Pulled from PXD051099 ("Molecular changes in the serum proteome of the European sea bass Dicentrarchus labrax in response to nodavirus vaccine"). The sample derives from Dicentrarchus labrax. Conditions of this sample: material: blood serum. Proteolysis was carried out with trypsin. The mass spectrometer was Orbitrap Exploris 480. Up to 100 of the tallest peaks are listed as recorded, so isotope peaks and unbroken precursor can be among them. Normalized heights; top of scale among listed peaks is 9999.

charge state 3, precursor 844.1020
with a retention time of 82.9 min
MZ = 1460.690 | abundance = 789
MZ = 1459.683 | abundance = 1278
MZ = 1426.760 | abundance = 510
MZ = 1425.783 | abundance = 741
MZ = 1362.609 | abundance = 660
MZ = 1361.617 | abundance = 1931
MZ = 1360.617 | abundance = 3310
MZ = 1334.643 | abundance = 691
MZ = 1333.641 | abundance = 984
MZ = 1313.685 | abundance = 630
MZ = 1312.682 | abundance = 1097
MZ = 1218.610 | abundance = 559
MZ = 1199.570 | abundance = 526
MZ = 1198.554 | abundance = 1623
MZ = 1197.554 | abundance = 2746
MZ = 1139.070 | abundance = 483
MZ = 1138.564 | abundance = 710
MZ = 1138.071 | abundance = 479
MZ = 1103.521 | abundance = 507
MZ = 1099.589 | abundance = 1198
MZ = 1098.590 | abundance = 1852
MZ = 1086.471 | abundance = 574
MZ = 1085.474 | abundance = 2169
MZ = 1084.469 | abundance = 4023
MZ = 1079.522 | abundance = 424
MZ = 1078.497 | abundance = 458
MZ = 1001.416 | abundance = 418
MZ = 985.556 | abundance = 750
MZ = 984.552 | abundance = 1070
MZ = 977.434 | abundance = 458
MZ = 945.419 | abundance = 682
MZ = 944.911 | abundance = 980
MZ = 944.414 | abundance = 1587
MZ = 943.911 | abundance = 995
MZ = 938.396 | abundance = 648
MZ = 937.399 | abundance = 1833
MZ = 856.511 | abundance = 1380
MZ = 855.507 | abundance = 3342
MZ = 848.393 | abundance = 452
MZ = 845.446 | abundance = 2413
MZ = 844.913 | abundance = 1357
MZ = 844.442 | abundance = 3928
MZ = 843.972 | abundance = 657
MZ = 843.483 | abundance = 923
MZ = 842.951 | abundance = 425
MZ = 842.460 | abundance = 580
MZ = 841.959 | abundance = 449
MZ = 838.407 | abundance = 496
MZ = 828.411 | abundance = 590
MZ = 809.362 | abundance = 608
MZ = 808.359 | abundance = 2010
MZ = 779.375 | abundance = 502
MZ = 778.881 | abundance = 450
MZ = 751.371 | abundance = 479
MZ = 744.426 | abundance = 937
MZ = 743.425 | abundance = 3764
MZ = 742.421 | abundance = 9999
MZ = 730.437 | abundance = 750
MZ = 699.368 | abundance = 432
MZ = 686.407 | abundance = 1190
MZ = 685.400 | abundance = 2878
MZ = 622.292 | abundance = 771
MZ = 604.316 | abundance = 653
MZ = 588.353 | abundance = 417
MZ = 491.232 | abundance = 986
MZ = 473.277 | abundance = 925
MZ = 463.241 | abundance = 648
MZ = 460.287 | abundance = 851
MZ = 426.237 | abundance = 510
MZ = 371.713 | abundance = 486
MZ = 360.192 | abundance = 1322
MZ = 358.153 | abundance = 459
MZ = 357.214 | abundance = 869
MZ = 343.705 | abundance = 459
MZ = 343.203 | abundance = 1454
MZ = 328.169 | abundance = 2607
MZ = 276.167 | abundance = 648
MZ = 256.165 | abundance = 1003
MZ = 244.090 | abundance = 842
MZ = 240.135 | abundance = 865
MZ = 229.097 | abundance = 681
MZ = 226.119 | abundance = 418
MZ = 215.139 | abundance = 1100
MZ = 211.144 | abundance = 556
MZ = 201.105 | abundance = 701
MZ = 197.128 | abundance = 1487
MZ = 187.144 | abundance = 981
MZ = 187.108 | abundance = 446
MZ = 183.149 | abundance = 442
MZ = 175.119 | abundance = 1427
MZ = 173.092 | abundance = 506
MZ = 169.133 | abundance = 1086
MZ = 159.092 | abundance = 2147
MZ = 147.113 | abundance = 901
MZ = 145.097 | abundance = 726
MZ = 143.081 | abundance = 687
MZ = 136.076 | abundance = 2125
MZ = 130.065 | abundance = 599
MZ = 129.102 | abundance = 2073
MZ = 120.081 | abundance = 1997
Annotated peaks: 742.42 = y7; 743.43 = y7 M+1; 855.51 = y8; 685.40 = y6; 159.09 = imm W; 1098.59 = y10; 343.20 = y6²⁺; 175.12 = y1; 856.51 = y8 M+1; 1099.59 = y10 M+1; 686.41 = y6 M+1; 1312.68 = y12; 984.55 = y9; 256.17 = b3; 1333.64 = b11; 744.43 = y7 M+2; 357.21 = b4; 460.29 = y4; 985.56 = y9 M+1; 1425.78 = y13; 1138.56 = y19²⁺ M+1; 1334.64 = b11 M+1; 143.08 = b2; 276.17 = y2; 1313.69 = y12 M+1; 842.46 = y15²⁺ M+1; 1218.61 = b10; 426.24 = b5-H2O; 838.41 = b14²⁺; 371.71 = y7²⁺; 1139.07 = y19²⁺ M+2; 1138.07 = y19²⁺; 343.71 = y6²⁺ M+1; 977.43 = b8; 848.39 = b7; 841.96 = y15²⁺; 588.35 = y5
Potential peptides:
- AAITSWW[Dioxidation]EKIDVNEIGPQALTR (medium, 75%)
- AAITSW[Dioxidation]WEKIDVNEIGPQALTR (very low, 10%)
Observed mass: 2529.284 Da